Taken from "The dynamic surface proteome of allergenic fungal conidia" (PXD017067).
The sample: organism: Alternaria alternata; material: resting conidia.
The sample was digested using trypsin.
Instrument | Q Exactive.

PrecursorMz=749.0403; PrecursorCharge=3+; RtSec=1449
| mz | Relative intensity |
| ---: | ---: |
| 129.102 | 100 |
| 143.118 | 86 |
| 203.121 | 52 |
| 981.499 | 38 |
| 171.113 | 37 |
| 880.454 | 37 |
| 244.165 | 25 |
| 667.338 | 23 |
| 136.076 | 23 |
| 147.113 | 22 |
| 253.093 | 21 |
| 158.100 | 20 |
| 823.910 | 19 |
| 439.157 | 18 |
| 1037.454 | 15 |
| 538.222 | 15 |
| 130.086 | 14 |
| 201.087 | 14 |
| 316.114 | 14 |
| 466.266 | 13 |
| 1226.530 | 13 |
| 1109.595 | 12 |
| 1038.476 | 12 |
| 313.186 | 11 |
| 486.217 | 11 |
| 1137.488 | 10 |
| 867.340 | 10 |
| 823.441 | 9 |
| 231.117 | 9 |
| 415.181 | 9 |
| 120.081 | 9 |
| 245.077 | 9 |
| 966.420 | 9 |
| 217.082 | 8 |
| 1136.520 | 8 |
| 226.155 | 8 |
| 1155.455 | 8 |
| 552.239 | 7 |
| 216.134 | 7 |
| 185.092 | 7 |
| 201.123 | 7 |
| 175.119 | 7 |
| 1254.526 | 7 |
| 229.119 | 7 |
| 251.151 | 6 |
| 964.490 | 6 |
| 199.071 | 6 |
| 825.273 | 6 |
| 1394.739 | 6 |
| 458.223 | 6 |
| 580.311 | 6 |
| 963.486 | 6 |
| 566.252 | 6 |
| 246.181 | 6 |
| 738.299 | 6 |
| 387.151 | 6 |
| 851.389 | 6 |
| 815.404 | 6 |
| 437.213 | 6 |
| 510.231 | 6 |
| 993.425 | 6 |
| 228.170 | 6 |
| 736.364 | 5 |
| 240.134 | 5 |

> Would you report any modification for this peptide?
No.

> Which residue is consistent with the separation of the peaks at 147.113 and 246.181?
gap=99.068; residue=valine (V); residue mass=99.068

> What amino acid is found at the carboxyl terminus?
That is lysine (K).

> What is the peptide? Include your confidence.
AVEDAIHDGEVKTGGVSNYGVK
Conf.: 99%
Alternatives: none close

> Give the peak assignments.
129.102 -> y(1)-H2O | 143.118 -> a(2) | 981.499 -> y(10) | 171.113 -> b(2) | 880.454 -> y(9) | 667.338 -> y(6) | 136.076 -> immonium Y | 147.113 -> y(1) | 253.093 -> internal HD | 823.910 -> y(16)^2 | 439.157 -> internal HDGE | 1037.454 -> b(10) | 130.086 -> y(1)-NH3 | 316.114 -> internal EDA | 466.266 -> y(4) | 1109.595 -> y(11) | 486.217 -> b(5) | 415.181 -> b(4) | 245.077 -> internal ED | 217.082 -> internal ED-CO | 1136.520 -> b(11) | 201.123 -> internal VE-CO | 229.119 -> internal VE | 251.151 -> internal IH | 964.490 -> y(10)-H2O+i | 1394.739 -> y(14) | 458.223 -> a(5) | 580.311 -> y(5) | 963.486 -> y(10)-H2O | 246.181 -> y(2) | 851.389 -> b(8) | 815.404 -> y(16)-NH3^2 | 437.213 -> internal DAIH | 228.170 -> y(2)-H2O | 736.364 -> b(7)

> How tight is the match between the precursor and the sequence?
The error is -1.4 ppm relative to the theoretical m/z of 749.0414.

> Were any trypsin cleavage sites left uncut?
The missed-cleavage count is 1, with no cut after K12.

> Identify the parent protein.
Aldo/keto reductase (AA0117_g5590, A0A177DEY8, Alternaria alternata), residues 136 to 157.